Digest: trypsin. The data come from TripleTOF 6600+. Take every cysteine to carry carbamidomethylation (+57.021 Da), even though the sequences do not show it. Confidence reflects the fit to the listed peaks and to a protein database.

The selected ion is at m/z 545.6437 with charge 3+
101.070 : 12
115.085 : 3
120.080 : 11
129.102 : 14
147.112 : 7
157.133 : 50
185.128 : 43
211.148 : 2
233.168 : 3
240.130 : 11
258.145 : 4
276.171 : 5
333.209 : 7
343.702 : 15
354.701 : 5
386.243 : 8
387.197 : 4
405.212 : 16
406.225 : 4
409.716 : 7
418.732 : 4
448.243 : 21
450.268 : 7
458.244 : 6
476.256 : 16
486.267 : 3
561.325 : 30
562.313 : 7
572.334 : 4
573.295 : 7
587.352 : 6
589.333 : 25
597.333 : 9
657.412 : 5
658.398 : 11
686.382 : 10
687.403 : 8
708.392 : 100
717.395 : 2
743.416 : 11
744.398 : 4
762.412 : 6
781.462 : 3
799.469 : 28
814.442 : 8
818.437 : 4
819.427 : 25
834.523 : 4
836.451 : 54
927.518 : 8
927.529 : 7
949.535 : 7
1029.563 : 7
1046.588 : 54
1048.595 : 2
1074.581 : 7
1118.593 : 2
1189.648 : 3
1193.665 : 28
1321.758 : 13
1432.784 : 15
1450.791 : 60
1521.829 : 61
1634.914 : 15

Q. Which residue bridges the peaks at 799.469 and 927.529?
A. Between the peaks lies a gap of 128.060, matching glutamine (Q), for which the residue mass is 128.059.

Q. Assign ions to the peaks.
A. y1+ = 147.112; y3+ = 333.209; y4+ = 448.243; y5+ = 561.325; y6+ = 708.392; y6++ = 354.701; y7+ = 836.451; y7++ = 418.732; y8+ = 949.535; y9+ = 1046.588; y10+ = 1193.665; y10++ = 597.333; y11+ = 1321.758; y12+ = 1450.791; y13+ = 1521.829; b2+ = 185.128; b5+ = 589.333; b6+ = 686.382; b6++ = 343.702; b7+ = 799.469; b8+ = 927.529; y1-H2O+ = 129.102; y7-H2O+ = 818.437; y7-NH3+ = 819.427; y9-NH3+ = 1029.563; y12-H2O+ = 1432.784; y12-NH3++ = 717.395; b7-H2O+ = 781.462; a2+ = 157.133; prec+ = 1634.914; internal EK = 258.145; internal KF = 276.171; internal EKF = 405.212; internal FPLQ = 486.267; immonium Q = 101.070; immonium F = 120.080

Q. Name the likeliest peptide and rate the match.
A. LAEKFPLQFIDSVK, 99%